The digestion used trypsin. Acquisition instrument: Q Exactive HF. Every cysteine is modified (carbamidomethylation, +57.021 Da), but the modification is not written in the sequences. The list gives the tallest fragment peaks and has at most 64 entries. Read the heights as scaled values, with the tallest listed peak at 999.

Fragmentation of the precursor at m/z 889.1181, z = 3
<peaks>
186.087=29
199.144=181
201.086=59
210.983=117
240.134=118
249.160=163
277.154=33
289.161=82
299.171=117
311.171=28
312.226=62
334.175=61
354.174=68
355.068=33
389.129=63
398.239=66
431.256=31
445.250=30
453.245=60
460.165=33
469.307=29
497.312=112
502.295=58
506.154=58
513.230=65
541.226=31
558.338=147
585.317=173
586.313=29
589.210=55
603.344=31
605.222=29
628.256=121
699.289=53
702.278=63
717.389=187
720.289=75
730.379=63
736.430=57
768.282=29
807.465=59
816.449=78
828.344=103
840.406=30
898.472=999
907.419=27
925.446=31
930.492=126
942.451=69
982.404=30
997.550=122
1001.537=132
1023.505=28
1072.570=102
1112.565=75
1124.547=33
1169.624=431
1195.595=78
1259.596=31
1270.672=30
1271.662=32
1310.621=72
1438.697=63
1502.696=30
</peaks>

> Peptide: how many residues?
A total of 28 residues.

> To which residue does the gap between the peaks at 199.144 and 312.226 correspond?
Observed 113.082, residue mass 113.084, matched to leucine or isoleucine (L/I).

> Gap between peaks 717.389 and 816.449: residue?
They sit 99.060 apart, and that matches valine (V) (residue mass 99.068).

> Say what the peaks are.
431.256: y4, 502.295: y5 +A, 603.344: y6 +T, 717.389: y7 +N, 816.449: y8 +V, 930.492: y9 +N, 1001.537: y10 +A, 1072.570: y11 +A, 1169.624: y12 +P, 585.317: y12 2+, 1270.672: y13 +T, 199.144: b2 +VV, 312.226: b3 +L, 497.312: b5 +GQ, 736.430: b8 +PAA, 807.465: b9 +A, 1124.547: b12 +SDD, 1195.595: b13 +A, 586.313: y6-NH3, 469.307: a5, 240.134: internal-PAA, 299.171: internal-LGQ, 311.171: internal-PAAA, 354.174: internal-GQPA, 389.129: internal-ASDD, 398.239: internal-VLGQ, 453.245: internal-PAANV, 513.230: internal-PAAASD, 1271.662: y13 isotope

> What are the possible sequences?
VVLGQPAAASDDAEATPAANVNTANAVK
Assignment confidence: 0.99
Apparently also in the isolation window: YIGADM[Oxidation]DVPAGDIGVGGR (2+), giving 277.154: b2, 289.161: y3, 334.175: b3, 445.250: y5, 558.338: y6, 730.379: y8, 898.472: y10, 997.550: y11, 1112.565: y12, 1259.596: y13, 1502.696: y16